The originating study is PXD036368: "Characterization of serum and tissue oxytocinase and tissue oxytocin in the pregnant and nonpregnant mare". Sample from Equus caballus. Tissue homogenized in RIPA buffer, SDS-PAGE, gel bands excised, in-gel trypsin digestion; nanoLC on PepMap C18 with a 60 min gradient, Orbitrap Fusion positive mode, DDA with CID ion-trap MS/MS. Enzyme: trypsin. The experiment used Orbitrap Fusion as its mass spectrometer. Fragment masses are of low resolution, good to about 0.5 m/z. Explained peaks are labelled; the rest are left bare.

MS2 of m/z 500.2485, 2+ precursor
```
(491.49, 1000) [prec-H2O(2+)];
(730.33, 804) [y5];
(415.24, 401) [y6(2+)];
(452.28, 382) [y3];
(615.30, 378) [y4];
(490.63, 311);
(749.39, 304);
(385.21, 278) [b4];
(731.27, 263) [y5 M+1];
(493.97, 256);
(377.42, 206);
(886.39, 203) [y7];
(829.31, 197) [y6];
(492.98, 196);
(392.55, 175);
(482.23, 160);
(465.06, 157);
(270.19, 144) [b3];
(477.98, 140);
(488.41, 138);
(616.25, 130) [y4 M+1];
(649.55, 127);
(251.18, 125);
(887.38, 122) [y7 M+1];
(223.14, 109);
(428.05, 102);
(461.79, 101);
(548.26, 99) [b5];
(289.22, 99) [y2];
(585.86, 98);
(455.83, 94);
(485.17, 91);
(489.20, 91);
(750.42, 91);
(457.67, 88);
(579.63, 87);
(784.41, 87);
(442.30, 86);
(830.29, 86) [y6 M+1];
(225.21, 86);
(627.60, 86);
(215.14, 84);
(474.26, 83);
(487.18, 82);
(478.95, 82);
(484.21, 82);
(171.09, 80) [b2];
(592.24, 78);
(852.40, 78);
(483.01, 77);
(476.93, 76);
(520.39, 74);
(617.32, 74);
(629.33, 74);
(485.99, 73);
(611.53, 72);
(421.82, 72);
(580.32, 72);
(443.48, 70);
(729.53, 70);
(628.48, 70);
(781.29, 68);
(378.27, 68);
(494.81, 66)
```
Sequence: LGVDYYNR
Conf.: 99%
Not ruled out: -
Modifications: none
Molecular formula: C45H66N12O14
Error: +0.3 ppm
Matched intensity: 47%
Backbone bonds with an ion: 6 of 7
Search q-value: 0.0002
Protein: Lactase/phlorizin hydrolase (LCT, F7A389)
Position in protein: 997-1004
Taxon: Equus caballus
Order not shown by the fragments: N7-R8